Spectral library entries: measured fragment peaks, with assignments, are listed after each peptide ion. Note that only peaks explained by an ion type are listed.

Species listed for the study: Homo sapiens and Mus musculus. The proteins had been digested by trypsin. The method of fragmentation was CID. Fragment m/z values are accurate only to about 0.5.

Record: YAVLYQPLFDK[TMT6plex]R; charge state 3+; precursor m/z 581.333
<peaks>
(235.0 25) (b2)
(334.1 20) (b3)
(447.4 11) (b4)
(532.4 12) (y2)
(548.2 4) (b9 2+)
(566.8 27) (y7 2+)
(596.7 9) (b10-H2O 2+)
(610.2 7) (b5)
(648.5 88) (y8 2+)
(704.8 59) (y9 2+)
(738.3 4) (b6)
(754.5 100) (y10 2+)
(789.8 12) (y11 2+)
(794.6 5) (y4)
</peaks>
ID confidence: 0.99